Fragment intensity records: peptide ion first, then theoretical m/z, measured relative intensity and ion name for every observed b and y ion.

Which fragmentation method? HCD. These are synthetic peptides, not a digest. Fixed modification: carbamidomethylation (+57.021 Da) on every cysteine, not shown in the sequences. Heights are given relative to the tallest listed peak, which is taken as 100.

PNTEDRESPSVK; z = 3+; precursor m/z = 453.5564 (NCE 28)
<p m="147.113" h="22"/> <y1>
<p m="212.103" h="15"/> <b2>
<p m="246.181" h="3"/> <y2>
<p m="401.725" h="5"/> <y7++>
<p m="442.193" h="3"/> <b4>
<p m="459.238" h="13"/> <y8++>
<p m="523.759" h="7"/> <y9++>
<p m="557.244" h="11"/> <b10++>
<p m="574.283" h="46"/> <y10++>
<p m="631.305" h="100"/> <y11++>

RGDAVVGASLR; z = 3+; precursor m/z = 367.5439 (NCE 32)
<p m="175.119" h="24"/> <y1>
<p m="214.130" h="1"/> <b2>
<p m="223.640" h="1"/> <y4++>
<p m="288.203" h="5"/> <y2>
<p m="299.669" h="1"/> <b6++>
<p m="301.685" h="1"/> <y6++>
<p m="329.157" h="49"/> <b3>
<p m="375.235" h="18"/> <y3>
<p m="400.194" h="79"/> <b4>
<p m="444.251" h="1"/> <y9++>
<p m="446.272" h="14"/> <y4>
<p m="499.262" h="77"/> <b5>
<p m="503.294" h="100"/> <y5>
<p m="598.331" h="2"/> <b6>
<p m="602.362" h="23"/> <y6>
<p m="655.352" h="4"/> <b7>
<p m="701.430" h="1"/> <y7>

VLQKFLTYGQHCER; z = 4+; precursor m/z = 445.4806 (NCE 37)
<p m="175.119" h="81"/> <y1>
<p m="213.160" h="21"/> <b2>
<p m="301.129" h="32"/> <y4++>
<p m="304.162" h="24"/> <y2>
<p m="393.669" h="35"/> <y6++>
<p m="464.192" h="77"/> <y3>
<p m="475.201" h="47"/> <y7++>
<p m="525.725" h="31"/> <y8++>
<p m="582.267" h="10"/> <y9++>
<p m="601.251" h="100"/> <y4>
<p m="729.310" h="23"/> <y5>
<p m="786.331" h="100"/> <y6>
<p m="949.394" h="70"/> <y7>
<p m="1050.442" h="64"/> <y8>
<p m="1163.526" h="11"/> <y9>
<p m="1310.595" h="8"/> <y10>

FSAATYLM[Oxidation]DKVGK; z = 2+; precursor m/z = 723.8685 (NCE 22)
<p m="147.113" h="11"/> <y1>
<p m="204.134" h="77"/> <y2>
<p m="235.108" h="10"/> <b2>
<p m="303.203" h="35"/> <y3>
<p m="306.145" h="28"/> <b3>
<p m="377.182" h="37"/> <b4>
<p m="431.298" h="37"/> <y4>
<p m="478.230" h="21"/> <b5>
<p m="535.781" h="21"/> <y9++>
<p m="546.325" h="11"/> <y5>
<p m="571.300" h="54"/> <y10++>
<p m="606.818" h="100"/> <y11++>
<p m="650.334" h="61"/> <y12++>
<p m="693.360" h="58"/> <y6>
<p m="754.377" h="7"/> <b7>
<p m="806.444" h="52"/> <y7>
<p m="969.507" h="100"/> <y8>
<p m="1016.439" h="22"/> <b9>
<p m="1070.555" h="99"/> <y9>
<p m="1141.592" h="38"/> <y10>
<p m="1212.629" h="22"/> <y11>
<p m="1243.603" h="54"/> <b11>
<p m="1300.624" h="12"/> <b12>

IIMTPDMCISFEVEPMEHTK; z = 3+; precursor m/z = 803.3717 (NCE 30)
<p m="147.113" h="8"/> <y1>
<p m="227.175" h="100"/> <b2>
<p m="358.216" h="8"/> <b3>
<p m="385.219" h="25"/> <y3>
<p m="459.264" h="7"/> <b4>
<p m="742.355" h="100"/> <y6>
<p m="871.398" h="36"/> <y7>
<p m="970.466" h="37"/> <y8>
<p m="975.426" h="58"/> <y16++>
<p m="1099.509" h="26"/> <y9>
<p m="1246.577" h="26"/> <y10>
<p m="1333.609" h="42"/> <y11>
<p m="1446.693" h="12"/> <y12>

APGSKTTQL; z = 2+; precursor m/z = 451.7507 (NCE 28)
<p m="132.102" h="13"/> <y1>
<p m="169.097" h="8"/> <b2>
<p m="226.119" h="2"/> <b3>
<p m="386.203" h="7"/> <b8++>
<p m="416.232" h="100"/> <y8++>
<p m="677.383" h="4"/> <y6>
<p m="734.404" h="33"/> <y7>
<p m="771.400" h="10"/> <b8>
<p m="831.457" h="9"/> <y8>

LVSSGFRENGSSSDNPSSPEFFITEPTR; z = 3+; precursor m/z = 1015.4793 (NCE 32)
<p m="175.119" h="23"/> <y1>
<p m="213.160" h="29"/> <b2>
<p m="300.192" h="3"/> <b3>
<p m="373.219" h="56"/> <y3>
<p m="502.262" h="17"/> <y4>
<p m="603.310" h="53"/> <y5>
<p m="618.817" h="11"/> <y10++>
<p m="662.333" h="5"/> <y11++>
<p m="712.326" h="6"/> <b14++>
<p m="716.394" h="44"/> <y6>
<p m="754.375" h="8"/> <y13++>
<p m="769.348" h="4"/> <b15++>
<p m="863.462" h="45"/> <y7>
<p m="990.500" h="7"/> <b9>
<p m="1010.531" h="40"/> <y8>
<p m="1047.522" h="7"/> <b10>
<p m="1134.554" h="8"/> <b11>
<p m="1139.573" h="8"/> <y9>
<p m="1221.564" h="9"/> <b23++>
<p m="1221.586" h="9"/> <b12>
<p m="1236.626" h="100"/> <y10>
<p m="1323.658" h="24"/> <y11>
<p m="1410.690" h="14"/> <y12>
<p m="1423.645" h="28"/> <b14>
<p m="1507.743" h="17"/> <y13>
<p m="1537.688" h="31"/> <b15>
<p m="1808.805" h="4"/> <b18>

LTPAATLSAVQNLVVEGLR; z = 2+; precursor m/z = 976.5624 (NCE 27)
<p m="175.119" h="14"/> <y1>
<p m="345.224" h="32"/> <y3>
<p m="474.267" h="38"/> <y4>
<p m="555.314" h="15"/> <b6>
<p m="573.336" h="43"/> <y5>
<p m="668.398" h="20"/> <b7>
<p m="672.404" h="27"/> <y6>
<p m="899.531" h="43"/> <y8>
<p m="1027.589" h="78"/> <y9>
<p m="1126.658" h="66"/> <y10>
<p m="1197.695" h="51"/> <y11>
<p m="1284.727" h="100"/> <y12>
<p m="1397.811" h="24"/> <y13>
<p m="1498.859" h="31"/> <y14>

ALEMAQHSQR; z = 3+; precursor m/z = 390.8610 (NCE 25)
<p m="175.119" h="45"/> <y1>
<p m="185.128" h="91"/> <b2>
<p m="264.138" h="19"/> <y4++>
<p m="303.178" h="13"/> <y2>
<p m="314.171" h="12"/> <b3>
<p m="328.167" h="7"/> <y5++>
<p m="363.686" h="48"/> <y6++>
<p m="390.210" h="62"/> <y3>
<p m="429.206" h="85"/> <y7++>
<p m="493.727" h="100"/> <y8++>
<p m="527.268" h="78"/> <y4>
<p m="550.269" h="10"/> <y9++>
<p m="655.327" h="31"/> <y5>
<p m="726.364" h="45"/> <y6>

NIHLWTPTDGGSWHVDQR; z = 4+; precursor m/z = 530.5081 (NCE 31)
<p m="175.119" h="24"/> <y1>
<p m="228.134" h="3"/> <b2>
<p m="303.178" h="100"/> <y2>
<p m="327.670" h="12"/> <y5++>
<p m="332.682" h="2"/> <b5++>
<p m="365.193" h="28"/> <b3>
<p m="383.206" h="3"/> <b6++>
<p m="418.204" h="16"/> <y3>
<p m="420.709" h="5"/> <y6++>
<p m="431.732" h="2"/> <b7++>
<p m="452.209" h="38"/> <y12+++>
<p m="464.225" h="5"/> <y7++>
<p m="478.277" h="30"/> <b4>
<p m="492.736" h="7"/> <y8++>
<p m="517.273" h="27"/> <y4>
<p m="521.247" h="34"/> <y9++>
<p m="578.760" h="42"/> <y10++>
<p m="629.284" h="33"/> <y11++>
<p m="654.332" h="29"/> <y5>
<p m="664.357" h="17"/> <b5>
<p m="677.810" h="40"/> <y12++>
<p m="765.404" h="23"/> <b6>
<p m="840.411" h="7"/> <y6>
<p m="927.443" h="3"/> <y7>
<p m="984.465" h="2"/> <y8>
<p m="1041.486" h="5"/> <y9>
<p m="1156.513" h="6"/> <y10>
<p m="1257.561" h="3"/> <y11>

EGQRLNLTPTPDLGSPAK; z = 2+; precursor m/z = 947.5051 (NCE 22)
<p m="147.113" h="8"/> <y1>
<p m="315.203" h="64"/> <y3>
<p m="402.235" h="10"/> <y4>
<p m="459.256" h="18"/> <y5>
<p m="572.340" h="89"/> <y6>
<p m="784.420" h="30"/> <y8>
<p m="811.442" h="23"/> <b7>
<p m="874.452" h="17"/> <b17++>
<p m="882.984" h="92"/> <y17++>
<p m="912.490" h="65"/> <b8>
<p m="982.520" h="68"/> <y10>
<p m="1083.568" h="25"/> <y11>
<p m="1110.590" h="35"/> <b10>
<p m="1322.670" h="100"/> <b12>
<p m="1435.754" h="21"/> <b13>
<p m="1492.775" h="14"/> <b14>
<p m="1579.807" h="54"/> <b15>
<p m="1747.897" h="10"/> <b17>